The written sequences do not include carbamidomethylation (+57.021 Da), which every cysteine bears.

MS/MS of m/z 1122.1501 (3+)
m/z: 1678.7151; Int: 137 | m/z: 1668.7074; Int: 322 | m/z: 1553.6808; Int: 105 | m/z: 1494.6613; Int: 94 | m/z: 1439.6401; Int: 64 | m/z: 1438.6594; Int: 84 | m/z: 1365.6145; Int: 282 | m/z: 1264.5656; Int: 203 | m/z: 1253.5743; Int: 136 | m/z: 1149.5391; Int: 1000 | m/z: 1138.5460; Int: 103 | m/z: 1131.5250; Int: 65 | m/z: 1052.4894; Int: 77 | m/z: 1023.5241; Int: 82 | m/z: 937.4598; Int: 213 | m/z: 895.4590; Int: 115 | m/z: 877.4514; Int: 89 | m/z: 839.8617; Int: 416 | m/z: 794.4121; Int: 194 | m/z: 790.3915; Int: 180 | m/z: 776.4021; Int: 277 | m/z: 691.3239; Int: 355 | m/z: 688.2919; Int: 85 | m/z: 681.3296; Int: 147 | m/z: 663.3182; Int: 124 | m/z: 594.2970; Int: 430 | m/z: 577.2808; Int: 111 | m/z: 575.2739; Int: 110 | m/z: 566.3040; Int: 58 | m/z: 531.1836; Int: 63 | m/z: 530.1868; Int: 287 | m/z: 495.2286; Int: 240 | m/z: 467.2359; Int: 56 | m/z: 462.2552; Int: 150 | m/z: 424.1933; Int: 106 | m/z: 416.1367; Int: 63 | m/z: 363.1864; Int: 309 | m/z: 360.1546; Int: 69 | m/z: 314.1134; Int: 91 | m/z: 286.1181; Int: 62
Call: ASAGHAVSITQDDGGADDW(ox)ETDPDFVNDVSEK, probability 90%
Modified residues: oxidation on W19
Chemical formula: C140H206N38O59
Calculated monoisotopic mass: 3363.4287 Da
Error: -0.1 ppm
Share of listed intensity explained: 91%
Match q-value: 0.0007
Observed mass: 3363.428 Da
Residues the ladder does not order: A1-H5, G14-A16, S30-K32
Peak assignments: 363.1864 (y3 +SEK), 462.2552 (y4 +V), 577.2808 (y5 +D), 691.3239 (y6 +N), 790.3915 (y7 +V), 937.4598 (y8 +F), 1052.4894 (y9 +D), 1149.5391 (y10 +P), 575.2739 (y10(2+)), 1264.5656 (y11 +D), 1365.6145 (y12 +T), 1494.6613 (y13 +E), 424.1933 (b5), 495.2286 (b6 +A), 594.2970 (b7 +V), 681.3296 (b8 +S), 794.4121 (b9 +I), 895.4590 (b10 +T), 1023.5241 (b11 +Q), 1138.5460 (b12 +D), 1253.5743 (b13 +D), 1438.6594 (b16 +GGA), 1553.6808 (b17 +D), 1668.7074 (b18 +D), 1131.5250 (y10-H2O), 1678.7151 (y14-H2O), 839.8617 (y14-H2O(2+)), 663.3182 (b8-H2O), 776.4021 (b9-H2O), 877.4514 (b10-H2O), 467.2359 (a6), 566.3040 (a7), 360.1546 (int(PDF)), 688.2919 (int(PDFVND))

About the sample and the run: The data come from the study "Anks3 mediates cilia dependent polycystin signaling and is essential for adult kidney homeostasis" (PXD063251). The sample was obtained from Mus musculus. Proteolysis: trypsin. MS/MS acquired on Q Exactive Plus.